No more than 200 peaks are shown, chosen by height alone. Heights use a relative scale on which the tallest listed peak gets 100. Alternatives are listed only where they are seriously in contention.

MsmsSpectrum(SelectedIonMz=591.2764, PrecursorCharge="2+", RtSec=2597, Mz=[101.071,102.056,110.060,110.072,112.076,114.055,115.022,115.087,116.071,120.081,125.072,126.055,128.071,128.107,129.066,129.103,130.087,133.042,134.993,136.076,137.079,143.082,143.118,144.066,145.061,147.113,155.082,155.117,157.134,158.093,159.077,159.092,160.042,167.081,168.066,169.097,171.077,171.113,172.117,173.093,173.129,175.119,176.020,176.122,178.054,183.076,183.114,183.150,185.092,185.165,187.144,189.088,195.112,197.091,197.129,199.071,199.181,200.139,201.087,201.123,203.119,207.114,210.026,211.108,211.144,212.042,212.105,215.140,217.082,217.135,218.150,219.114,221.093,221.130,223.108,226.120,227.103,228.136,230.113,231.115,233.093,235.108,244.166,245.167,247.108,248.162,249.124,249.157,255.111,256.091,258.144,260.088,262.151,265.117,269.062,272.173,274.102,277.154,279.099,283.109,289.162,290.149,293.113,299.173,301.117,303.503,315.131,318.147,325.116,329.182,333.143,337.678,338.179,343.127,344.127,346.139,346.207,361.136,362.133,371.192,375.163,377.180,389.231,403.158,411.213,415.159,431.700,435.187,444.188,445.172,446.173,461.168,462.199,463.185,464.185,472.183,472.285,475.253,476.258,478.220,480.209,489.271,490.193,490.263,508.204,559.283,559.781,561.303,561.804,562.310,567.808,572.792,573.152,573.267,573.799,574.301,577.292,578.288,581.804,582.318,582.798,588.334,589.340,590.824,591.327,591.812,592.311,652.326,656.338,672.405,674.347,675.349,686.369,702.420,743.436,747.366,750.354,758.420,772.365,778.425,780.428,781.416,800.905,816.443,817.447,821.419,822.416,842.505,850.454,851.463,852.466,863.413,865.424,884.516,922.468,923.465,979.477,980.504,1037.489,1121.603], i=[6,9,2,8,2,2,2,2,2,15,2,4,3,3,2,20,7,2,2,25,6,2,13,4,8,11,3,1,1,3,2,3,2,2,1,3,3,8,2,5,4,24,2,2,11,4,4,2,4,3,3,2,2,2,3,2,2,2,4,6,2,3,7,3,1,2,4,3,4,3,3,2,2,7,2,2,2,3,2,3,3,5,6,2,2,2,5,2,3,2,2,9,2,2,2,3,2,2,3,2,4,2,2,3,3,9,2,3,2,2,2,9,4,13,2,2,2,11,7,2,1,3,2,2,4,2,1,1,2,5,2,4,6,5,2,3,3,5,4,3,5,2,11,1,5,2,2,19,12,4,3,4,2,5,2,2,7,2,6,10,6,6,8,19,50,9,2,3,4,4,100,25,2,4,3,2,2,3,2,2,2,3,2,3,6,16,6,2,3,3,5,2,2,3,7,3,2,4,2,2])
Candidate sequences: {"SGDTFPSLSDR": "99%"}
Modified residues: none; Molecular formula: C49H76N14O20; Mass error: +1.9 ppm; Backbone bonds with an ion: 9 of 10; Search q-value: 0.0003; Measured neutral mass: 1180.538 Da; Residues whose order the peaks leave open: S1-G2
Ions assigned: {"674.347": "y6", "675.349": "y6 isotope", "175.119": "y1", "821.419": "y7", "120.081": "imm(F)", "343.127": "b4-H2O", "361.136": "b4", "490.193": "b5-H2O", "337.678": "y6++", "260.088": "b3", "145.061": "b2", "922.468": "y8", "577.292": "y5", "822.416": "y7 isotope", "508.204": "b5", "480.209": "a5", "338.179": "y6++ isotope", "656.338": "y6-H2O", "411.213": "y7++", "923.465": "y8 isotope", "377.180": "y3", "158.093": "y1-NH3", "290.149": "y2", "1037.489": "y9", "256.091": "int(GDT-H2O)", "559.283": "y5-H2O", "274.102": "int(GDT)", "176.122": "y1 isotope", "344.127": "b4-H2O isotope", "333.143": "a4", "490.263": "y4"}
Apparently also in the isolation window: EAYDIIEQAK, 2+, precursor 590.30. Ions: y1 147.113, b2 201.087, y2 218.150, y3 346.207, y4 475.253, y5 588.334, y7 816.443

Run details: Taxonomy: Cohnella sp. The sample: strain: 56 VKM B-36720; genome: JAZDQE000000000; material: culture supernatant (secretome); extract: in-gel tryptic digest. The protease used was trypsin. Precursors were fragmented using HCD; instrument: Q Exactive HF.